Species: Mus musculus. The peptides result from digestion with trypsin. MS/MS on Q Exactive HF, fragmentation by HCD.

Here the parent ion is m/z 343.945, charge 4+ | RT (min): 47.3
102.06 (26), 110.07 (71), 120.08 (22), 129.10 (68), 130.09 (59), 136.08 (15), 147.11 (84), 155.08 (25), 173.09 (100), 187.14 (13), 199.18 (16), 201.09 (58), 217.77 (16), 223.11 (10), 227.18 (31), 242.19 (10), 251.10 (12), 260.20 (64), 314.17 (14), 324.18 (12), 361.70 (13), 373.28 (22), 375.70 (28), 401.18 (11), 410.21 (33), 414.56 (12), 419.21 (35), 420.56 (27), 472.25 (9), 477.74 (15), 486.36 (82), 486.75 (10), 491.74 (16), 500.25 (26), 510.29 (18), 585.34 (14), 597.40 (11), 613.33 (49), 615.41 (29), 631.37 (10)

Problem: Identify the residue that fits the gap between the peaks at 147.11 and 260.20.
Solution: Observed 113.09, residue mass 113.08, matched to leucine or isoleucine (L/I).

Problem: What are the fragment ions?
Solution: 102.06 (immonium E) | 110.07 (immonium H) | 129.10 (y1-H2O) | 130.09 (y1-NH3) | 136.08 (immonium Y) | 147.11 (y1) | 242.19 (y2-H2O) | 260.20 (y2) | 324.18 (y5^2+) | 401.18 (internal-DRE) | 420.56 (y10^3+) | 500.25 (internal-DREV) | 510.29 (y4) | 585.34 (a5) | 613.33 (b5)

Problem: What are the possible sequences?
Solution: IDREVLHSYLK
Certainty: 99%

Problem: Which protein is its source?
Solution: Mitochondrial-processing peptidase subunit alpha (Pmpca, Q9DC61), residues 232 to 242.